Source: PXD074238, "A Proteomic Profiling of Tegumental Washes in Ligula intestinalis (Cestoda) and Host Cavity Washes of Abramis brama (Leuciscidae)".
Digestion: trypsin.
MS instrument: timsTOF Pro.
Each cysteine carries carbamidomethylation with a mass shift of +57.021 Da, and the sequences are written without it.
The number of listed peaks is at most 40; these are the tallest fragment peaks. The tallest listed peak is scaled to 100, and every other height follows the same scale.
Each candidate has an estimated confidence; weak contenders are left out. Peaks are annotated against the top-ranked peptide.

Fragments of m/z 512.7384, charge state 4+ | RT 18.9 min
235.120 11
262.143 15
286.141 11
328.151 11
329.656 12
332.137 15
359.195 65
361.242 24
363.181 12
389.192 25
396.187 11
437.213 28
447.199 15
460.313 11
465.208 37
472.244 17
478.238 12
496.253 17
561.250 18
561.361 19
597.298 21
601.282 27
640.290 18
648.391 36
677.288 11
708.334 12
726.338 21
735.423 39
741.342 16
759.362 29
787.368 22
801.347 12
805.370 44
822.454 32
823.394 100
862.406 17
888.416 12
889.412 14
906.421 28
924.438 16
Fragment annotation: 823.394 = y7, 359.195 = y3, 805.370 = y7-H2O, 465.208 = int PETH, 906.421 = y8-H2O, 597.298 = y5, 726.338 = y6, 496.253 = y4, 924.438 = y8, 262.143 = y2, 478.238 = y4-H2O, 708.334 = y6-H2O, 801.347 = b7-H2O, 328.151 = int TPE, 677.288 = int PETHPD
ID: SMTPHQHASFTPETHPDK
Match confidence: 90%
Could also be: n/a
Modified residues: none; Chemical formula: C88H130N26O29S; Theoretical neutral mass: 2046.9218 Da; Mass error: +1.3 ppm; Matched intensity: 46%